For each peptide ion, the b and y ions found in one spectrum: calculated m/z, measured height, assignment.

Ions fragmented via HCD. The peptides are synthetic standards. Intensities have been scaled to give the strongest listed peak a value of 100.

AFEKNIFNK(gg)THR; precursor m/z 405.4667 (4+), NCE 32
	156.593 / 4 y2(2+)
	175.119 / 54 y1
	207.116 / 3 y3(2+)
	219.113 / 20 b2
	312.178 / 52 y2
	328.185 / 15 y4(2+)
	385.207 / 32 y5(2+)
	413.226 / 100 y3
	424.570 / 6 y9(3+)
	436.563 / 4 b10(3+)
	458.741 / 57 y6(2+)
	476.250 / 6 b4
	515.283 / 15 y7(2+)
	572.305 / 25 y8(2+)
	590.293 / 25 b5
	636.352 / 18 y9(2+)
	655.363 / 44 y4
	700.873 / 7 y10(2+)
	703.377 / 5 b6
	769.406 / 54 y5
	916.475 / 55 y6
	1029.559 / 8 y7
	1143.602 / 9 y8

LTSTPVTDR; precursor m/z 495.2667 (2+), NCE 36
	175.119 / 36 y1
	215.139 / 23 b2
	290.146 / 2 y2
	294.161 / 26 y5(2+)
	391.194 / 18 y3
	490.262 / 15 y4
	587.315 / 100 y5
	688.362 / 13 y6
	775.394 / 78 y7
	876.442 / 23 y8

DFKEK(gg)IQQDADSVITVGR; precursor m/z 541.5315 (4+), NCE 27
	175.119 / 4 y1
	216.632 / 6 y4(2+)
	232.140 / 13 y2
	263.103 / 2 b2
	273.174 / 11 y5(2+)
	331.209 / 26 y3
	391.198 / 2 b3
	432.257 / 100 y4
	502.264 / 2 b7(2+)
	507.239 / 2 b12(3+)
	545.341 / 60 y5
	566.293 / 2 b8(2+)
	623.807 / 4 b9(2+)
	644.409 / 1 y6
	659.325 / 5 b10(2+)
	716.839 / 14 b11(2+)
	760.355 / 29 b12(2+)
	762.378 / 4 b5
	809.889 / 21 b13(2+)
	866.431 / 2 b14(2+)
	875.462 / 7 b6
	1003.521 / 3 b7